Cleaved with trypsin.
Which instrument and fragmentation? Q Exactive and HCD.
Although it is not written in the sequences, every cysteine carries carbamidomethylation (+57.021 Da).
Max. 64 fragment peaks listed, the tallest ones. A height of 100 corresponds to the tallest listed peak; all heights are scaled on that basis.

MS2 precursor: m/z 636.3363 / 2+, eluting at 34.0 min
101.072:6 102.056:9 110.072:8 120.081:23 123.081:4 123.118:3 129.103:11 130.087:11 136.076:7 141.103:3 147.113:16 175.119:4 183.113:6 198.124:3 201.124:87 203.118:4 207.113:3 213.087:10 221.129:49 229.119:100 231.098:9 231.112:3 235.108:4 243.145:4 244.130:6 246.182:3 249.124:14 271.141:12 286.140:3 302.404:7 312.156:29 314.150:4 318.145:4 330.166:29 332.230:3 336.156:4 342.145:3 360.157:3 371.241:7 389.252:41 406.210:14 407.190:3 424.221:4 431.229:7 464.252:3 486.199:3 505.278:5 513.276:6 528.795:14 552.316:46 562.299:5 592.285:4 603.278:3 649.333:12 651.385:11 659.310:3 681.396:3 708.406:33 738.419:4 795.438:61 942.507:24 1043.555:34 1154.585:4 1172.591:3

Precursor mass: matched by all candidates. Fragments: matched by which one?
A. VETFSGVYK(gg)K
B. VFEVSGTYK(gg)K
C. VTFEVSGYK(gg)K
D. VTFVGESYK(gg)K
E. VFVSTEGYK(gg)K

A, i.e. VETFSGVYK(gg)K. The b and y ions that match come to 11 for A, 5 for B, 6 for C, 5 for D and 5 for E.

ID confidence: 99%
Marked peaks: E immonium 102.06 | F immonium 120.08 | y1-H2O 129.10 | y1-NH3 130.09 | Y immonium 136.08 | y1 147.11 | a2 201.12 | FS-CO internal 207.11 | ET-H2O internal 213.09 | TF-CO internal 221.13 | b2 229.12 | ET internal 231.10 | TF-H2O internal 231.11 | FS internal 235.11 | SGV internal 244.13 | TF internal 249.12 | b3-H2O 312.16 | TFS-H2O internal 318.15 | b3 330.17 | TFS internal 336.16 | y2-H2O 371.24 | y2 389.25 | YK(gg) internal 406.21 | VYK(gg) internal 505.28 | y8-H2O(2+) 513.28 | y3 552.32 | GVYK(gg) internal 562.30 | b6-H2O 603.28 | y4 651.39 | y5 708.41 | y6 795.44 | y7 942.51 | y8 1043.56 | y9-H2O 1154.59 | y9 1172.59